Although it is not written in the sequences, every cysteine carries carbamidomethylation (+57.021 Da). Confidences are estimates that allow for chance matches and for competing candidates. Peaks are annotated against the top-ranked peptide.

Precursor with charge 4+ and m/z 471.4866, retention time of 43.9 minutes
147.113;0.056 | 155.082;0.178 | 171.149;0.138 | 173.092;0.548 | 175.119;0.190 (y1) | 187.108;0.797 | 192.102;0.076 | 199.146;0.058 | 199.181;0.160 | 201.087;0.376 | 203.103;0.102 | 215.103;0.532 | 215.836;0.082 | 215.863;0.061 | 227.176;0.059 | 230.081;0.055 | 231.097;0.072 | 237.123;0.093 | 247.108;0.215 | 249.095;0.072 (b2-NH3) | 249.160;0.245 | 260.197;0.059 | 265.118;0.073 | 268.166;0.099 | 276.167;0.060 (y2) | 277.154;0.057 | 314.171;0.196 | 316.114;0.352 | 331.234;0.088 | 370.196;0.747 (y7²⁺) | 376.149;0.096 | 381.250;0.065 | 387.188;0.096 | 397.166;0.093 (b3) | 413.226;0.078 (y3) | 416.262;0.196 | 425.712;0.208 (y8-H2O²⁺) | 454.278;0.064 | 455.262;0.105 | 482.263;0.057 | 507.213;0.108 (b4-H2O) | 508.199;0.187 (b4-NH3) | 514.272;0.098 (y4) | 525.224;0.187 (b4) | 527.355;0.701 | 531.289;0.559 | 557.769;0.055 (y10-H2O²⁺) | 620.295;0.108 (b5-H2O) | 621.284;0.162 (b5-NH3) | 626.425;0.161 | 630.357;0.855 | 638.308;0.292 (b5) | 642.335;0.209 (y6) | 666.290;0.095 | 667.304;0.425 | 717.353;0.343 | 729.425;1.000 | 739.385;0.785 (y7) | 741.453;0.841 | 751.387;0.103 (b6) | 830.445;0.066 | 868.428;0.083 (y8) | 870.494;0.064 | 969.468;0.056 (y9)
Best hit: QHMQLLYTEPGATHTR
Confidence: 99%
Other possibilities: none close
Elemental formula: C81H127N25O25S | Monoisotopic mass: 1881.9156 Da | Error: +0.9 ppm | Matched intensity: 27% | Backbone bonds with an ion: 12 of 15 | Protein's organism: Bos taurus | Precursor neutral mass: 1881.917 Da | Residues whose order the peaks leave open: Q1-M3, G11-A12
Apparently also in the isolation window: AEDVPVALK (2+), giving 147.113: y1, 201.087: b2, 260.197: y2, 316.114: b3, 331.234: y3, 527.355: y5, 626.425: y6, 741.453: y7, 870.494: y8

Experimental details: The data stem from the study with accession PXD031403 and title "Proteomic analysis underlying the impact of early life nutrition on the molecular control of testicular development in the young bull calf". Sample species: Bos taurus. Digested with trypsin. Instrument and fragmentation method: Q Exactive, HCD.